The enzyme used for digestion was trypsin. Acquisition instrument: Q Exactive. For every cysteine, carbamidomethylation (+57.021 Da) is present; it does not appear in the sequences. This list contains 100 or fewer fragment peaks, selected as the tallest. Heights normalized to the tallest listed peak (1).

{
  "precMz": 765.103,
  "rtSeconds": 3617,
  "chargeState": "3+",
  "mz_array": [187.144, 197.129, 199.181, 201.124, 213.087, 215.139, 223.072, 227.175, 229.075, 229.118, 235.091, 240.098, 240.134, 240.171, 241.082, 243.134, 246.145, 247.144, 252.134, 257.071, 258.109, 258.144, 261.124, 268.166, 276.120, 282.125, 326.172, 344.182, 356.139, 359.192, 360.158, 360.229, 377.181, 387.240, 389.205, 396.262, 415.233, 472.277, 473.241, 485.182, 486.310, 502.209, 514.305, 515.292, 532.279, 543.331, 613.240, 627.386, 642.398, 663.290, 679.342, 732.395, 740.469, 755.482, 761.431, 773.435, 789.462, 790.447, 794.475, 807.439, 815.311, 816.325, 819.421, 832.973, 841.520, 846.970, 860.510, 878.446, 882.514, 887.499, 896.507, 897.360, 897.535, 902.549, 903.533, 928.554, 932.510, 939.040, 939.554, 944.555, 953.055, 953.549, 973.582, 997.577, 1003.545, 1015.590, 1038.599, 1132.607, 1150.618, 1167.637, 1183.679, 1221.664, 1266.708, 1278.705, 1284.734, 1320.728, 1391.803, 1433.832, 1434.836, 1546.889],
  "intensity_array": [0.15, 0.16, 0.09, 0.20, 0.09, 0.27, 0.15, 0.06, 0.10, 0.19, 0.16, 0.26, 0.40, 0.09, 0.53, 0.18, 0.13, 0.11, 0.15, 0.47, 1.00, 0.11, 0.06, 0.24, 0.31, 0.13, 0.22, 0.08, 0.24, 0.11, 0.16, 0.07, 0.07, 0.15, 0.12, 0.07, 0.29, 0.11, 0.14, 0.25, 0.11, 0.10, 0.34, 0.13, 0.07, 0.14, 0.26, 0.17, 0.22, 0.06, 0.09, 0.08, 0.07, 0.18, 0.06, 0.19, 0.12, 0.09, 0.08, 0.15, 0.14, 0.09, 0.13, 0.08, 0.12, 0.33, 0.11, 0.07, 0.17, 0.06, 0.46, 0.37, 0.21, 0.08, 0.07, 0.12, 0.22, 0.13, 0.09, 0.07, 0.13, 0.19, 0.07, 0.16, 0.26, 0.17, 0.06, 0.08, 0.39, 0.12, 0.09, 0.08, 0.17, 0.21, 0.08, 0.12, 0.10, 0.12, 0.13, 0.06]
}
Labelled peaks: 276.120 y2+; 389.205 y3+; 1015.590 y9+; 215.139 b2+; 344.182 b3+; 472.277 b4+; 732.395 b6+; 819.421 b7+; 932.510 b8+; 1003.545 b9+; 1150.618 b10+; 1278.705 b11+; 773.435 b14++; 846.970 b15++; 896.507 b16++; 953.055 b17++; 258.109 y2-H2O+; 997.577 y9-H2O+; 197.129 b2-H2O+; 326.172 b3-H2O+; 1132.607 b10-H2O+; 887.499 b16-H2O++; 187.144 a2+; 268.166 int(PGI); 359.192 int(TEK); 360.229 int(IFV); 396.262 int(KPGI); 415.233 int(PGIF); 514.305 int(PGIFV); 532.279 int(PYSLA); 627.386 int(PGIFVI); 679.342 int(PYSLAF); 953.549 b17++ isotope
Likeliest peptide: ITEKPYSLAFKPGIFVIIEQ (99%)
Elemental formula: C111H173N23O29
Calculated mass: 2292.2770 Da
Matched intensity: 42%
Bonds covered: 14 of 19
Measured neutral mass: 2292.287 Da
Order not fixed by the main ion series: I1-T2, P5-Y6, P12-I14, E19-Q20